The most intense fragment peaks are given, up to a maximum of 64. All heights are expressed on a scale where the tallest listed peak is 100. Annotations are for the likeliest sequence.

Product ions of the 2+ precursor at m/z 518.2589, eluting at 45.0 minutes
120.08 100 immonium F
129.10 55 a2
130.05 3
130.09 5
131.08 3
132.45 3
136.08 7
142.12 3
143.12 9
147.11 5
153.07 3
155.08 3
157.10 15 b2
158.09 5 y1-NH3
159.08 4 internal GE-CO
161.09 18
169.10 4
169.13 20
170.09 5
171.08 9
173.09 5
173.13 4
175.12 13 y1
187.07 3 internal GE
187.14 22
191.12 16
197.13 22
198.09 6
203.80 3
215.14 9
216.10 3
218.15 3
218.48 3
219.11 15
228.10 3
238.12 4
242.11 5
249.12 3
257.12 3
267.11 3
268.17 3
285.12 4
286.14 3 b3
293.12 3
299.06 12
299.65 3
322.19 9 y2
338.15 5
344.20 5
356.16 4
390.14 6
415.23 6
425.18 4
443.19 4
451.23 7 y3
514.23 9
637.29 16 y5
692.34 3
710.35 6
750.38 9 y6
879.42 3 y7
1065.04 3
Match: GVELGEEFR
Confidence: 0.99
Other possibilities: none close
Formula: C45H70N12O16 | Monoisotopic mass: 1034.5033 Da | Error: -0.0 ppm | Share of listed intensity explained: 44% | Neutral mass: 1034.503 Da | Residues the ladder does not order: G1-V2, G5-E6

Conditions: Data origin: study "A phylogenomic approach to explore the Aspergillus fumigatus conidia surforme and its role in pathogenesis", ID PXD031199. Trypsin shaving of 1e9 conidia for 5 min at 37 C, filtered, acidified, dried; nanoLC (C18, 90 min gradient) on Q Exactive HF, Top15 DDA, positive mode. Sample details: material: conidial surface peptides (trypsin shaving); medium: potato dextrose agar. The protease here was trypsin. The peptides were measured on Q Exactive HF.